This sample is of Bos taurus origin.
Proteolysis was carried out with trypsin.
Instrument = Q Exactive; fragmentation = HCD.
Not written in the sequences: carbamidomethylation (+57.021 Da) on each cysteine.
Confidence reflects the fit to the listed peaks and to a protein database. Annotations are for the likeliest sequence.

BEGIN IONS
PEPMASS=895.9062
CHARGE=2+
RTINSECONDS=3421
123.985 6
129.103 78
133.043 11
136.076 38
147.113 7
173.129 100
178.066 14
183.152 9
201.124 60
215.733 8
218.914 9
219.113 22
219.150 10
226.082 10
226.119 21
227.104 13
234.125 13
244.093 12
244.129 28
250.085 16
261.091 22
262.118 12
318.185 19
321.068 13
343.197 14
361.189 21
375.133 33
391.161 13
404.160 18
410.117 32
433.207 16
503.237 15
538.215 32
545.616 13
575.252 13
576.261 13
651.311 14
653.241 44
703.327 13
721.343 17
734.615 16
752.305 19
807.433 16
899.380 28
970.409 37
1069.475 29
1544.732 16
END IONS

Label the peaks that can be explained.
ion	m/z
y2	250.085
y3	410.117
y4	538.215
y5	653.241
y6	752.305
y7	899.380
y8	970.409
y9	1069.475
b2	201.124
b5	575.252
a2	173.129
int FVA	318.185
int VDK	343.197
int NFV	361.189
int MEN	375.133
int ENF	391.161
int DKC	404.160
int AFVD	433.207
imm C(cam)	133.043

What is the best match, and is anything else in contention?
TVMENFVAFVDKCCA
Match confidence: 99%

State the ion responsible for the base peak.
Ion a2 is the peak at m/z 173.129: the first 2 residues (TV), charge 1+, minus CO.

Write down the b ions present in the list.
b2 and b5.